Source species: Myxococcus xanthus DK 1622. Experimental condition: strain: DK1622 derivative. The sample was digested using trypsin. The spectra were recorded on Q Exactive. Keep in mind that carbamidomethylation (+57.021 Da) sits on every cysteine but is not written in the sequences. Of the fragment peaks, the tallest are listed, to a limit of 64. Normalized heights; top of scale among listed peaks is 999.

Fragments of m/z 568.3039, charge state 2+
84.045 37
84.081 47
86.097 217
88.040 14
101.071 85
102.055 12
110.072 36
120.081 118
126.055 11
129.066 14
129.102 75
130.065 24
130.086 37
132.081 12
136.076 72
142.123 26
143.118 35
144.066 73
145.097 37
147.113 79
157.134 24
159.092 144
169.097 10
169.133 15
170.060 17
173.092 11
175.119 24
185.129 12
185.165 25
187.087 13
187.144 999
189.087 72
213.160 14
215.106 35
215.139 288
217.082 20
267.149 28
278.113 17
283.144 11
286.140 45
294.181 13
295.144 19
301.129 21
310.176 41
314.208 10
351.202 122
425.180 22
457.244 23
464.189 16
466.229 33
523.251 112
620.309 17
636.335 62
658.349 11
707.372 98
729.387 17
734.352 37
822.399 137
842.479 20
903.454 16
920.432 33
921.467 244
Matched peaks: 147.113 y1, 294.181 y2, 351.202 y3, 466.229 y4, 523.251 y5, 636.335 y6, 707.372 y7, 822.399 y8, 921.467 y9, 215.139 b2, 314.208 b3, 129.102 y1-H2O, 130.086 y1-NH3, 903.454 y9-H2O, 187.144 a2, 157.134 int(AI-CO), 185.129 int(AI), 185.165 int(IV-CO), 213.160 int(IV), 286.140 int(VDA), 84.081 imm. K-NH3, 86.097 imm. L/I, 88.040 imm. D, 120.081 imm. F
Likeliest peptide: TIVDAIGDGFK
Assignment confidence: 99%
Alternative assignments: none in contention
Elemental formula: C51H82N12O17
Theoretical neutral mass: 1134.5921 Da
Backbone bonds with an ion: 9 of 10
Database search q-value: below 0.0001
Protein: Chalcone isomerase domain-containing protein (MXAN_4947, Q1D2M0)
Position in protein: 92-102
Species: Myxococcus xanthus
Neutral mass: 1134.593 Da
Probably co-isolated: DTWNYFYK/2 at m/z 568.76, with 217.082 b2, 310.176 y2, 457.244 y3, 620.309 y4, 734.352 y5, 920.432 y6